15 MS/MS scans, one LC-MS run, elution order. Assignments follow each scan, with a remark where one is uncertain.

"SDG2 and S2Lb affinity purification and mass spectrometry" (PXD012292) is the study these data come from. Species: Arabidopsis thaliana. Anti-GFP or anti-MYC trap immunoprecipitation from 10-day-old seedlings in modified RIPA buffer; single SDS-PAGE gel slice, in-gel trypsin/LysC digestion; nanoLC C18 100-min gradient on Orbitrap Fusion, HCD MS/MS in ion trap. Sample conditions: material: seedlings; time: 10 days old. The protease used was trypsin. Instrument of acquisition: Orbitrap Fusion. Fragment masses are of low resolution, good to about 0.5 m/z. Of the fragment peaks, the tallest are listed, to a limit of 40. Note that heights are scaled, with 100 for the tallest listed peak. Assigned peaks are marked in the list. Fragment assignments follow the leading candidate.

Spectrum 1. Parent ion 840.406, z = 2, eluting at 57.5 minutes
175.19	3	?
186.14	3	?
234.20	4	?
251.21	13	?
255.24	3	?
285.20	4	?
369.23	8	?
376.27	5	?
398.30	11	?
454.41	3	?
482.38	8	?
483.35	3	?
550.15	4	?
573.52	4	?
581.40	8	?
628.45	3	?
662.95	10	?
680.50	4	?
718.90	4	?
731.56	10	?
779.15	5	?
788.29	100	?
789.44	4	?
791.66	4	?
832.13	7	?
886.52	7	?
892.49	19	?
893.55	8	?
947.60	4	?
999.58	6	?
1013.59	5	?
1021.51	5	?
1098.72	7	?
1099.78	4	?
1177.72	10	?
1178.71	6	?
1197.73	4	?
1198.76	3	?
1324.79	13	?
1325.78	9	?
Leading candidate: unassigned

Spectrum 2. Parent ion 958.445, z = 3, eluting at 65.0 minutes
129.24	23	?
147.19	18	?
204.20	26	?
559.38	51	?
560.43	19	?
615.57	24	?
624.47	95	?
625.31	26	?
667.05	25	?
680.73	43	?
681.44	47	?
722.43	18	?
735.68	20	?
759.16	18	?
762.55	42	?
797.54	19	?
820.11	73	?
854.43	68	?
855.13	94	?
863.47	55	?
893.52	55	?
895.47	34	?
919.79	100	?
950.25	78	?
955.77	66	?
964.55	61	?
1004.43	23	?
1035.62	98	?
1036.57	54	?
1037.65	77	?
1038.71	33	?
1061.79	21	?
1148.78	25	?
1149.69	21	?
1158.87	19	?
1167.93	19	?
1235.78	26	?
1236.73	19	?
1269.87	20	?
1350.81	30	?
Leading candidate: unknown

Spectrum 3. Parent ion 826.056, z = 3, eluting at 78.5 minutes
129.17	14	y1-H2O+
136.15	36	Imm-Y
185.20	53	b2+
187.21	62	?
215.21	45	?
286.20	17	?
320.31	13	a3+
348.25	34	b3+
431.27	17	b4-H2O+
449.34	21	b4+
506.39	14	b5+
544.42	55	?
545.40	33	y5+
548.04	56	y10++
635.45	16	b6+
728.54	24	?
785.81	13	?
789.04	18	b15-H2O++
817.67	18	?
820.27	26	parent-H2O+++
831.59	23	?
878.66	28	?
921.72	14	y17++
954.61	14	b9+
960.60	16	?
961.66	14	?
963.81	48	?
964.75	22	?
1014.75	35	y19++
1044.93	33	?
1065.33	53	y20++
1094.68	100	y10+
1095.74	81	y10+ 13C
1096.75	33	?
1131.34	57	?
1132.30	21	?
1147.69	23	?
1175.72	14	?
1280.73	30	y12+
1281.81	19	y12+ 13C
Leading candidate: (+26)-TGYTGEDGFEISVPDEHAVDLAK (uncertain)

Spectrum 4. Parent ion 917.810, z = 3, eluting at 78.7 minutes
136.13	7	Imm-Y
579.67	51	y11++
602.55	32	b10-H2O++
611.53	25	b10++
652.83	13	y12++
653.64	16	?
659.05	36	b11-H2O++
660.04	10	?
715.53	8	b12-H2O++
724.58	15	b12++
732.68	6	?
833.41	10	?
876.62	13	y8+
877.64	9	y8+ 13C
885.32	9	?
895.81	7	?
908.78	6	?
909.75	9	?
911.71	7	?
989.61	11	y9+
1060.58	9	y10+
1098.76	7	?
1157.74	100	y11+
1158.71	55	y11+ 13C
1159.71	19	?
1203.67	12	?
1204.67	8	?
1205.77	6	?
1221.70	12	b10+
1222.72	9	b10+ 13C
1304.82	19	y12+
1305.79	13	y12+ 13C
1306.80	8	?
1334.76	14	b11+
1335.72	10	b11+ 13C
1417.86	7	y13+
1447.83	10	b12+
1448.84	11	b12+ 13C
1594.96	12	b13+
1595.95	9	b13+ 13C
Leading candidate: RLYQMQQN(deam)GTLLFPAINVNDSVTK (favoured)

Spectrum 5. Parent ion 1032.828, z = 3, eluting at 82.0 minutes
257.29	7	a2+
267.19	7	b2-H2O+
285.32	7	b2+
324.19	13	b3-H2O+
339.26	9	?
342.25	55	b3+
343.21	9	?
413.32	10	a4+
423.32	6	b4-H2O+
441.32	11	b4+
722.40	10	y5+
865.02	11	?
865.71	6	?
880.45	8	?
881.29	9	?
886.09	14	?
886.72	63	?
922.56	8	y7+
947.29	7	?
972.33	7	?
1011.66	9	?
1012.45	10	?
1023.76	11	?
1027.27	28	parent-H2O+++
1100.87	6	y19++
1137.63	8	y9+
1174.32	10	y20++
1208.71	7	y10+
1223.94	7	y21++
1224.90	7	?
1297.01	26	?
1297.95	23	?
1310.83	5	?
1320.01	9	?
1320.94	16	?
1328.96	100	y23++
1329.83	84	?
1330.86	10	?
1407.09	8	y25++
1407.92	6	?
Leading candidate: (ac)-ELGVPIVM(ox)HDYLTGGFTANTSLSHYC(cam)R (outside chance)

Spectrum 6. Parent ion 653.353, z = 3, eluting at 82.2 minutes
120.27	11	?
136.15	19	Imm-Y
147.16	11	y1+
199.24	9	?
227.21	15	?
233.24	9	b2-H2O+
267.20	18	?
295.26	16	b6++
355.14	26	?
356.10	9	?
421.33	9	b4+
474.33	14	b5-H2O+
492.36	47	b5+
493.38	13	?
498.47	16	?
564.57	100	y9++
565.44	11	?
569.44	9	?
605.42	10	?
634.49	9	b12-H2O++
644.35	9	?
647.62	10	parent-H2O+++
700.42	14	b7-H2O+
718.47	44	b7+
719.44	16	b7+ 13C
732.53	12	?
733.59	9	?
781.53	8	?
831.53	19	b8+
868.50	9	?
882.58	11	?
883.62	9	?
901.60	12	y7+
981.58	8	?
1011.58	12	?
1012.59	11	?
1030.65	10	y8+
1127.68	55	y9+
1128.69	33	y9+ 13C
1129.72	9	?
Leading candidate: (ac)-AHGLAPEIPEDLYHLIK (probable)
Molecular formula: C91H140N22O26
Order taken from the database: A1-L4, D11-I16

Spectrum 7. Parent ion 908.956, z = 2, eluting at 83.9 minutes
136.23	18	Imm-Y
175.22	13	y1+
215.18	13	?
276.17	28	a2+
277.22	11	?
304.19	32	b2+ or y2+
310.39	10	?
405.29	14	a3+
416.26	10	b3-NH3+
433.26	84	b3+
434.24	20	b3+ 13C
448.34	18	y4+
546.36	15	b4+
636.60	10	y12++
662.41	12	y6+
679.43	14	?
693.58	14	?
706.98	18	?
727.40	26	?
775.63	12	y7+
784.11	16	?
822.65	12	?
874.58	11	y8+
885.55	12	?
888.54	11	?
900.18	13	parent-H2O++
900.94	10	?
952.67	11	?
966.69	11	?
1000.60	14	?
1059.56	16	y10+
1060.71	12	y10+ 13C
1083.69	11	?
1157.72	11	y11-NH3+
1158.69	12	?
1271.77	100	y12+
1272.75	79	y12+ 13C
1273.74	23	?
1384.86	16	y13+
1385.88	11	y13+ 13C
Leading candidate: (+26)-NYELPDGQVITIGSER (probable)
Order taken from the database: N1-E3, P5-D6, G7-Q8, T11-I12, G13-E15

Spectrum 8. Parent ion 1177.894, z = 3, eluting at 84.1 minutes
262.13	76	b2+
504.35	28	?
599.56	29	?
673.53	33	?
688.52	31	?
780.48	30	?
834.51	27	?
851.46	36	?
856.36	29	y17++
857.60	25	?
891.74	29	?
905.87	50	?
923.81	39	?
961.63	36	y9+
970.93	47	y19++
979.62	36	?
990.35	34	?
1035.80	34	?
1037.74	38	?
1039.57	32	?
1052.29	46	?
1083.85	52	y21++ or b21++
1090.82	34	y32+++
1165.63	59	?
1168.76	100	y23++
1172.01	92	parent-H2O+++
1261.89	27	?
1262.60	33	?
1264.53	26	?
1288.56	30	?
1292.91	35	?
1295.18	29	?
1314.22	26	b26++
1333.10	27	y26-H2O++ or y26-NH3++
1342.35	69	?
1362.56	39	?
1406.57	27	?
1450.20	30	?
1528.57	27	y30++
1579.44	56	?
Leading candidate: NM(ox)ITGTSQADC(cam)AVLIIDSTTGGFEAGISKDGQTR picked at isotope +1 (outside chance); else NM(ox)ITGTSQ(deam)ADC(cam)AVLIIDSTTGGFEAGISKDGQTR (outside chance)
Deamidation and a 13C precursor both add about 1 Da.

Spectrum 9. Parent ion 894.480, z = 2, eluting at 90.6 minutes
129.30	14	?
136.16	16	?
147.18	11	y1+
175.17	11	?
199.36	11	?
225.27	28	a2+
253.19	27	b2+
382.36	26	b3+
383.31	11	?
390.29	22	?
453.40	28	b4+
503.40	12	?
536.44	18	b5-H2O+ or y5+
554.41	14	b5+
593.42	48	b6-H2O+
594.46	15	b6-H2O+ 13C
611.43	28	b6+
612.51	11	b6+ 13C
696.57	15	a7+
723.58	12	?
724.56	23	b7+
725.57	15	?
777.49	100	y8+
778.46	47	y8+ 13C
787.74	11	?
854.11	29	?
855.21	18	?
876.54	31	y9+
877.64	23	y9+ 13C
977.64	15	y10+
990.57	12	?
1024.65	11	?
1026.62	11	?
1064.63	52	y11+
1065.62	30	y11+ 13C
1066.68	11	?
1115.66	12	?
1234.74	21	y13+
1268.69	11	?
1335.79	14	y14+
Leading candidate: (+26)-LLEATGISTVPGSGFGQK (probable)
Order taken from the database: L1-L2, P11-Q17

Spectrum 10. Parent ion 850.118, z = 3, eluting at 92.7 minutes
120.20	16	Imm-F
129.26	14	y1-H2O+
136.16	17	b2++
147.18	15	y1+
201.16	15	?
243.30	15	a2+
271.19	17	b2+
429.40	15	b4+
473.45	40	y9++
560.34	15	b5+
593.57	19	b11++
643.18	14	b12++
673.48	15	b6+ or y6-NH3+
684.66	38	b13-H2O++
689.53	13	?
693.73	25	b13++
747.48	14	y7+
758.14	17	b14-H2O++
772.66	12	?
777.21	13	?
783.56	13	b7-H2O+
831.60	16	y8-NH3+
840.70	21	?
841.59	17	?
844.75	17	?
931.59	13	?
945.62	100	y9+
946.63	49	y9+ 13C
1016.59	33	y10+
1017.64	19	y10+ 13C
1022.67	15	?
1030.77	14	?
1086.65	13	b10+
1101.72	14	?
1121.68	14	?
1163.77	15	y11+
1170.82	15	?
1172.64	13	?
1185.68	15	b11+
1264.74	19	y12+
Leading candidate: (ac)-VETGMIKPGMVVTFAPTGLTTEVK (probable)
Molecular formula: C114H190N26O35S2
Order taken from the database: V1-E2, T3-G4, I6-M10, P16-T17, G18-V23

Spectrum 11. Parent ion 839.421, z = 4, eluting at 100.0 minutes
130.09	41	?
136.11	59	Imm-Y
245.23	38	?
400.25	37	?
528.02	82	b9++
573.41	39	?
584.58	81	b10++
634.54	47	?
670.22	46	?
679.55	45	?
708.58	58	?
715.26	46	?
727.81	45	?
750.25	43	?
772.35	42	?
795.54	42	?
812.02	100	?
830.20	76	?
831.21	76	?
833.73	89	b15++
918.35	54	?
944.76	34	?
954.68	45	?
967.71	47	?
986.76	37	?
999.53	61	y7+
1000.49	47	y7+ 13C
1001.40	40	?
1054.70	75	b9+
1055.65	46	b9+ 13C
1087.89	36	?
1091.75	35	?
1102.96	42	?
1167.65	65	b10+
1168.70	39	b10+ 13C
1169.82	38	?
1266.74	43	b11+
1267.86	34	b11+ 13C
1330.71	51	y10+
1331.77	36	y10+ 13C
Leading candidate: VVLQRDDVELVAVNDPFITTEYMTYM(ox)FK picked at isotope +2 (uncertain); else VVLQRDDVELVAVNDPFITTEYM(ox)TYMFK picked at isotope +2 (outside chance)
Too few site-determining ions to place the modification firmly.

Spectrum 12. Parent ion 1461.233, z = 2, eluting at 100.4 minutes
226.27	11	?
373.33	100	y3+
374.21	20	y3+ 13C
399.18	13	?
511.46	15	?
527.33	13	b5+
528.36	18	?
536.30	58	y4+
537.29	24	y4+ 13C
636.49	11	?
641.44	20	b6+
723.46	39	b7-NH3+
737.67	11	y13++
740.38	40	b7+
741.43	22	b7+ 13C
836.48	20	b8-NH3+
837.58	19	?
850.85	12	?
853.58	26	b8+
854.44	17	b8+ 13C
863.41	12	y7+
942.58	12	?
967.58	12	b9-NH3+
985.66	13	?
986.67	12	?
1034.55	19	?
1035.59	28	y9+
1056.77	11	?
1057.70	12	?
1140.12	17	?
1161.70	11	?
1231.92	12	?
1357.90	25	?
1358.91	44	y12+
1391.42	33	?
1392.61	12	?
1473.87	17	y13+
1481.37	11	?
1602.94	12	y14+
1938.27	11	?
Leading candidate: VIENANVIMATYEDPLLGDVQ(deam)VYPEK (favoured)

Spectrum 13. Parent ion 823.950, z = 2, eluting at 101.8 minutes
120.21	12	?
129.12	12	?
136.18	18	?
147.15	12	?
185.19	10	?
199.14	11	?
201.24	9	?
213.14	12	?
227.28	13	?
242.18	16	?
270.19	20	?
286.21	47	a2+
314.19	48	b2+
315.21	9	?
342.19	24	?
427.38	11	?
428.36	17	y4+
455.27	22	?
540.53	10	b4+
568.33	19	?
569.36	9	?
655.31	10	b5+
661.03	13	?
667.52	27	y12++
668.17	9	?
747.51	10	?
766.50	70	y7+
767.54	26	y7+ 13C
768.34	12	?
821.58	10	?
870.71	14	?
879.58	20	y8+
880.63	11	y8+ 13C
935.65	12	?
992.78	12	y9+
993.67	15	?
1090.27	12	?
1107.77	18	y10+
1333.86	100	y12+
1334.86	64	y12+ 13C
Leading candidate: (+26)-TWPEDILPLQPVGR (outside chance)

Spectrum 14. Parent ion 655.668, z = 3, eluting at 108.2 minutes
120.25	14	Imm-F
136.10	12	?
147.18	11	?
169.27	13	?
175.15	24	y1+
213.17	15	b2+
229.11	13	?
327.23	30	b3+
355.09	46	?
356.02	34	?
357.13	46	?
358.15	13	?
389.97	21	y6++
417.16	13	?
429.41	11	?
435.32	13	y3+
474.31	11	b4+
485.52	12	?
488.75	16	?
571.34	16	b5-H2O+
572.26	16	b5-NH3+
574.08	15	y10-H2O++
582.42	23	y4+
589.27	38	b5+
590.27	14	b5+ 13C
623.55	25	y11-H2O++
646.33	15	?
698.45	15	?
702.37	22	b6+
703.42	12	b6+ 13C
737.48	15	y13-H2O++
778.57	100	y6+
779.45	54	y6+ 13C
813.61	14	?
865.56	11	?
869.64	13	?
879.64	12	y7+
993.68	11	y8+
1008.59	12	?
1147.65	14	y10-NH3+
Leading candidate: (+26)-EGNFDLVGNNTPVFFIR (probable)
Order taken from the database: E1-G2, V7-N9, P12-V13, F15-I16

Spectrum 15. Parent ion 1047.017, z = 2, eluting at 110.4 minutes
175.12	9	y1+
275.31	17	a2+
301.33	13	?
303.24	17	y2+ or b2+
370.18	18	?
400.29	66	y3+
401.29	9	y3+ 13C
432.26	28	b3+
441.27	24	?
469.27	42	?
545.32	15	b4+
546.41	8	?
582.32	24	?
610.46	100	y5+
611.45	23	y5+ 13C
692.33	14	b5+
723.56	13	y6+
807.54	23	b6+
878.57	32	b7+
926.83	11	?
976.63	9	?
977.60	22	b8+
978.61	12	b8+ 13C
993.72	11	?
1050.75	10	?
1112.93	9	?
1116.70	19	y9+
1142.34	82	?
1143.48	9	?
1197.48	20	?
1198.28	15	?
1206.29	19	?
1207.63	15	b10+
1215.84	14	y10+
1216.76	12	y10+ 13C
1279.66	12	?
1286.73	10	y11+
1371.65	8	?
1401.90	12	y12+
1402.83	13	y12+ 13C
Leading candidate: (+26)-IYELM(ox)DAVDDYIPIPQR (probable)
Order taken from the database: I1-E3, P13-I14, P15-Q16